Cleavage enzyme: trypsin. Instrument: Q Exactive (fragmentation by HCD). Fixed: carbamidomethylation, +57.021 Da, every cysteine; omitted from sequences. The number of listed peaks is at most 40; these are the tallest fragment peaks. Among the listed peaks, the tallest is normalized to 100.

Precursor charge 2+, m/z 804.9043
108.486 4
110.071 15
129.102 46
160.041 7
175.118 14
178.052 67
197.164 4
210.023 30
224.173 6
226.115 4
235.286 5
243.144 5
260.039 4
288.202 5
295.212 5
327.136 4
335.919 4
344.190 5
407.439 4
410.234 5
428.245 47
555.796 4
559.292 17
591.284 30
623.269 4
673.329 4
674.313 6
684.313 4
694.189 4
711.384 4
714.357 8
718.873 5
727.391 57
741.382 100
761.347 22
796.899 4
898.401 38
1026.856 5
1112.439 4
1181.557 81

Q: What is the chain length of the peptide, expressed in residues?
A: 15 amino acid residues.

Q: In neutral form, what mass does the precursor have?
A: 1607.794 Da, found by subtracting 1.00728 from the m/z and multiplying the difference by 2.

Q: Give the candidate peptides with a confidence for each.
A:
- KLADPSVHSDQANAR, probability 0.99

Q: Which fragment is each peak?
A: {"110.071": "Imm-H", "175.118": "y1", "224.173": "b2-H2O", "295.212": "b3-H2O", "410.234": "b4-H2O", "428.245": "b4", "559.292": "y5", "591.284": "y11²⁺", "623.269": "int PSVHSD", "673.329": "b13-H2O²⁺", "674.313": "y6", "684.313": "y13²⁺", "761.347": "y7", "898.401": "y8", "1181.557": "y11"}

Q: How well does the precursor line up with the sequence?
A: m/z calculated: 804.9081. Resulting error: -4.7 ppm.